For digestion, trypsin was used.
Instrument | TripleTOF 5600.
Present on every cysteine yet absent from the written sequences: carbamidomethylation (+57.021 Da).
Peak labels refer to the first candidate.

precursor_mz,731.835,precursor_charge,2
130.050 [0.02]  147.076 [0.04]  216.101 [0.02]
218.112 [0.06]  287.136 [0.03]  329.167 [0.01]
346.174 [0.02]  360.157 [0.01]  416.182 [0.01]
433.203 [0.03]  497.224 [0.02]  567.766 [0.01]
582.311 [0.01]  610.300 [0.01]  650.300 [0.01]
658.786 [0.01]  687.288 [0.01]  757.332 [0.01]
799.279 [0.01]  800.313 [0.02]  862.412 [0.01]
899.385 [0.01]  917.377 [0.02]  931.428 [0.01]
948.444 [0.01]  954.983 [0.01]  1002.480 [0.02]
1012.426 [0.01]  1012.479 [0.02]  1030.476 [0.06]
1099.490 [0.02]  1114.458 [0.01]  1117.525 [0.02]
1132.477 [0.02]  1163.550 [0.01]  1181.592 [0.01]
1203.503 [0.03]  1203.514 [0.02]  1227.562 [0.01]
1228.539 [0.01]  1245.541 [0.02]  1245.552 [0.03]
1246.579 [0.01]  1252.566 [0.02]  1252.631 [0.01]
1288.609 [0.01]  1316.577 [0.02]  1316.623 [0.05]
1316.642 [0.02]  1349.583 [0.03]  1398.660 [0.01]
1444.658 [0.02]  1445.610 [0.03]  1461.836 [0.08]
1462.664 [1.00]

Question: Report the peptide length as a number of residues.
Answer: It has 13 residues.

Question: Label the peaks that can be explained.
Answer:
147.076  y1 +Q
218.112  y2 +A
346.174  y3 +Q
433.203  y4 +S
1349.583  y12
610.300  b5
757.332  b6 +M(ox)
1030.476  b9 +SSV
1245.552  b11 +SQ
1316.577  b12 +A
130.050  y1-NH3
416.182  y4-NH3
1099.490  b10-H2O
1227.562  b11-H2O
1228.539  b11-NH3
650.300  b12-NH3++
1462.664  p

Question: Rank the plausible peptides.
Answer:
1) IPDFHM(ox)SSVSQAQ	99%

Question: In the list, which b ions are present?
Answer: b5, b6, b9, b11 and b12.

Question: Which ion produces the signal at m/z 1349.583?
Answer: What appears at m/z 1349.583 is y12, namely the last 12 residues (PDFHMSSVSQAQ), charge 1+.